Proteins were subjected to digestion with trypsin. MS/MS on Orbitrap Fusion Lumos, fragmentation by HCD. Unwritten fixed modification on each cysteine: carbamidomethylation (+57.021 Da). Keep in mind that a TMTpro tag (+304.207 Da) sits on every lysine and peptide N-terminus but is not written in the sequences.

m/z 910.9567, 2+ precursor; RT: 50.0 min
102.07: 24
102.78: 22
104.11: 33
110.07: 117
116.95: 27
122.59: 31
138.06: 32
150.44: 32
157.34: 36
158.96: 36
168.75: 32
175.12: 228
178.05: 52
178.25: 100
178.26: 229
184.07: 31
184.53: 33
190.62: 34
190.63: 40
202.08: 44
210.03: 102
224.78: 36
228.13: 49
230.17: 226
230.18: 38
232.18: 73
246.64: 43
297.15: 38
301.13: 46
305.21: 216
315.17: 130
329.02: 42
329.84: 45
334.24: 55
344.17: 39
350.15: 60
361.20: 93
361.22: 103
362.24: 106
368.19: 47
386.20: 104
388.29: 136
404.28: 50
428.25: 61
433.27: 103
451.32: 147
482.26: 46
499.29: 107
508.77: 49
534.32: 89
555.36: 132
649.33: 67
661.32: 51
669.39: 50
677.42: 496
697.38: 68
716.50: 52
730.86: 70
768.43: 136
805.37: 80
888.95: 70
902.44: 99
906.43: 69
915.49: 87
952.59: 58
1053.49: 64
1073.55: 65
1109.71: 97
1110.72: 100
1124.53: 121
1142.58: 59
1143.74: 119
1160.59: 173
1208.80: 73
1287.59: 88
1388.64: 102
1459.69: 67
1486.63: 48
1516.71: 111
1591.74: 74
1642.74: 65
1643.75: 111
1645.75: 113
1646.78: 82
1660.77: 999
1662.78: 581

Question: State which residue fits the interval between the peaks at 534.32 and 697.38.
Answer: The gap equals 163.06 and corresponds to tyrosine (Y), which has a residue mass of 163.06.

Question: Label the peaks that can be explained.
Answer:
y1 +R	175.12
y2 +W	361.20
y4 +HY	661.32
y6 +GS	805.37
y7 +T	906.43
y8 +F	1053.49
y9 +A	1124.53
y10 +Y	1287.59
y11 +T	1388.64
y12 +A	1459.69
b1 +G	362.24
b2 +A	433.27
b3 +T	534.32
b4 +Y	697.38
b5 +A	768.43
b6 +F	915.49
b8 +TG	1073.55
b9 +S	1160.59
b10 2+ +H	649.33
b11 2+ +Y	730.86
b12 +W	1646.78
y2-NH3	344.17
b9-H2O	1142.58
a1	334.24
a4	669.39
prec-NH3 2+	902.44
imm(H)	110.07
tag ion	305.21

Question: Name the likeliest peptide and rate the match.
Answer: GATYAFTGSHYWR - 0.99

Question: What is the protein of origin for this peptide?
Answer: Hemopexin (Hpx, Q91X72), residues 270 to 282.

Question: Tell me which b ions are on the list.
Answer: b1, b2, b3, b4, b5, b6, b8, b9, b10, b11 and b12.

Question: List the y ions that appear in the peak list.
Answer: y1, y2, y4, y6, y7, y8, y9, y10, y11 and y12.

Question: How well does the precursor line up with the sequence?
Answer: +1.2 ppm, based on a calculated m/z of 910.9556.